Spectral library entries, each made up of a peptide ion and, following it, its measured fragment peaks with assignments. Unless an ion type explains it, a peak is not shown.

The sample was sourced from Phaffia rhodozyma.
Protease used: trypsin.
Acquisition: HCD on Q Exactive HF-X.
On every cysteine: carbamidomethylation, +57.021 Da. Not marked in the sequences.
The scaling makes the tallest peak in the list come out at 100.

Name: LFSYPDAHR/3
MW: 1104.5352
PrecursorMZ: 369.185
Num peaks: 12
110.072 6 Imm-H
120.081 100 Imm-F
136.076 46 Imm-Y
175.119 28 y1
233.165 35 a2
261.159 6 b2
298.151 54 y5^2
312.177 5 y2
383.214 31 y3
498.243 23 y4
595.295 69 y5
758.353 7 y6
P(correct): 99%

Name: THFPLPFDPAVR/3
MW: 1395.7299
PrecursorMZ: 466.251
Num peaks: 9
120.081 100 Imm-F
175.119 7 y1
221.642 8 y4^2
239.114 9 b2
360.154 9 int. PFD
386.182 16 b3
442.277 41 y4
557.303 6 y5
596.319 13 b5
P(correct): 99%

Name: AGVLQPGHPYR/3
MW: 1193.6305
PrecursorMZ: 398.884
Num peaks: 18
110.072 19 Imm-H
129.066 10 b2
129.102 24 int. GV-CO
136.076 6 Imm-Y
157.097 6 int. GV
175.119 18 y1
185.165 15 int. VL-CO
213.159 6 int. VL
228.134 15 b3
242.150 31 int. LQ
270.181 5 int. GVL
286.650 12 y4^2
292.140 8 int. PGH
363.687 56 y6^2
419.204 35 y7-NH3^2
435.235 41 y3
629.315 11 y5
726.367 100 y6
P(correct): 99%